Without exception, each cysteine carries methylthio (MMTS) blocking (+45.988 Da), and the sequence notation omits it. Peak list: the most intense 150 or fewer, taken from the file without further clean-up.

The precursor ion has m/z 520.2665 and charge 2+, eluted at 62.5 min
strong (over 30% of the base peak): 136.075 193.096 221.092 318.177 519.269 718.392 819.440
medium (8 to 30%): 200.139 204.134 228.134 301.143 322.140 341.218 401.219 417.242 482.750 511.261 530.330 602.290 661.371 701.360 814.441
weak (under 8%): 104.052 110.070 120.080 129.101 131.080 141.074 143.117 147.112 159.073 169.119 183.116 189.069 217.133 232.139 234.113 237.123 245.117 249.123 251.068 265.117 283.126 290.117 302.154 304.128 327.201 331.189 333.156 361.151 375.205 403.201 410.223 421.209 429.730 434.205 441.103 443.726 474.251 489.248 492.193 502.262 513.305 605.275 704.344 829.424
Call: GYTGMLVNGK - firm
Mods: none
Elemental formula: C45H74N12O14S
Theoretical neutral mass: 1038.5168 Da
Measured neutral mass: 1038.518 Da
Ions assigned:
* 147.112 = y1
* 204.134 = y2
* 318.177 = y3
* 417.242 = y4
* 530.330 = y5
* 661.371 = y6
* 331.189 = y6++
* 718.392 = y7
* 819.440 = y8
* 410.223 = y8++
* 221.092 = b2
* 322.140 = b3
* 129.101 = y1-H2O
* 513.305 = y5-NH3
* 701.360 = y7-NH3
* 401.219 = y8-H2O++
* 482.750 = y9-H2O++
* 304.128 = b3-H2O
* 361.151 = b4-H2O
* 492.193 = b5-H2O
* 605.275 = b6-H2O
* 704.344 = b7-H2O
* 193.096 = a2
* 511.261 = precursor-H2O++
* 189.069 = GM internal
* 237.123 = YT-CO internal
* 265.117 = YT internal
* 290.117 = TGM internal
* 302.154 = GML internal
* 327.201 = LVN internal
* 403.201 = TGML internal
* 104.052 = immonium M
* 136.075 = immonium Y

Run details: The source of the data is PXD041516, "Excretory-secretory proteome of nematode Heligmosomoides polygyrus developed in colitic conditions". The sample was prepared from Heligmosomoides polygyrus bakeri. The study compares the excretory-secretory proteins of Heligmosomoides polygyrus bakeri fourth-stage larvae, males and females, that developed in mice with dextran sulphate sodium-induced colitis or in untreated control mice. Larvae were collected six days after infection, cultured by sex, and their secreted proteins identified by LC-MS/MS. Sample conditions: material: excretory-secretory products; time: L4 stage (6 days post infection). Digested with trypsin. Spectrometer: LTQ Orbitrap Elite.